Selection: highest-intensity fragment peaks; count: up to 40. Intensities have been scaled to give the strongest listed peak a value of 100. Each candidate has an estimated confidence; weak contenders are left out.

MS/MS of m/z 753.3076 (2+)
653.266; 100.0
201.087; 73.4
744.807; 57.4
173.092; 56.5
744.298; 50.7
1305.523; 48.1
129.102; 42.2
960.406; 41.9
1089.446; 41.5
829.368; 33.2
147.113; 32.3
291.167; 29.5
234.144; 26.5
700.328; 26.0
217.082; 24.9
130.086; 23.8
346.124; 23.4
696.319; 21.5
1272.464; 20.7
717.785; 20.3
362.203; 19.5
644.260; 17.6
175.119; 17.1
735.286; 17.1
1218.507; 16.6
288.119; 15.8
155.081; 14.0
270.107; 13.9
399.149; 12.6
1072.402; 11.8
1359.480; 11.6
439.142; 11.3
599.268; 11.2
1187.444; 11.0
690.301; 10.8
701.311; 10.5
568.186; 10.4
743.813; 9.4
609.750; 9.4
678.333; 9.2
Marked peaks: no ion series assigned
Top hit: no confident match
Measured neutral mass: 1504.601 Da

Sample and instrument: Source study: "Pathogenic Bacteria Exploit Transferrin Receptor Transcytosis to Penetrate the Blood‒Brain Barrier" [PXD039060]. Derived from Homo sapiens. Conditions of this sample: strain: HBMEC (human brain microvascular endothelial cells). Digest: trypsin. Spectra were recorded on Q Exactive HF using HCD fragmentation.